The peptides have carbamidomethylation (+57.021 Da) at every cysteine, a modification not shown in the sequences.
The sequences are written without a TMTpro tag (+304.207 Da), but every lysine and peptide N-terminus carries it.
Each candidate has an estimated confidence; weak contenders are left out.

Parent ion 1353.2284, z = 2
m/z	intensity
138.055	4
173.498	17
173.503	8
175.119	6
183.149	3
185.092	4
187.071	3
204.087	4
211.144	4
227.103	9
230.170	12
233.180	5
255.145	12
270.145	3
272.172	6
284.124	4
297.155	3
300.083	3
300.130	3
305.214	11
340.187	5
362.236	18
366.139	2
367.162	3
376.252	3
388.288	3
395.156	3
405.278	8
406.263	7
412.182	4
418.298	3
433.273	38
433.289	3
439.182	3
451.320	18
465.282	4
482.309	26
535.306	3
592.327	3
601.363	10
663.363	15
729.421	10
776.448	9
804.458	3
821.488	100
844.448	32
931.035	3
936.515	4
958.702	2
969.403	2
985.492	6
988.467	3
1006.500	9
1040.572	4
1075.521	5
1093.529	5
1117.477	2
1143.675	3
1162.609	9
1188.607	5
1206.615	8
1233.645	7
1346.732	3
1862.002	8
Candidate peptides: {"GAPAQDPVFTALAPEDPLEPLPR": "confident"}
Error: +1.0 ppm
Bonds covered: 14 of 22
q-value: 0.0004
Species: Rattus norvegicus
Neutral mass: 2704.442 Da
Ions assigned:
- 175.12: y1+ +R
- 272.17: y2+ +P
- 482.31: y4+ +PL
- 821.49: y7+ +PLE
- 936.52: y8+ +D
- 1162.61: y10+ +PE
- 1233.65: y11+ +A
- 1346.73: y12+ +L
- 1862.00: y17+
- 362.24: b1+ +G
- 433.27: b2+ +A
- 601.36: b4+ +PA
- 729.42: b5+ +Q
- 844.45: b6+ +D
- 1040.57: b8+ +PV
- 255.15: y2-NH3+
- 465.28: y4-NH3+
- 804.46: y7-NH3+
- 405.28: a2+
- 183.15: PL-CO internal
- 211.14: PL internal
- 227.10: PE internal
- 297.16: PAQ internal
- 340.19: PLE internal
- 412.18: PAQD internal
- 439.18: PEDP internal
- 305.21: cleaved tag

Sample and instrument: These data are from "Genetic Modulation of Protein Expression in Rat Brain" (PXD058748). Sample source (organism): Rattus norvegicus. Sample details: material: whole brain. The protein sample was treated with trypsin for digestion. Acquired on Orbitrap Fusion with HCD.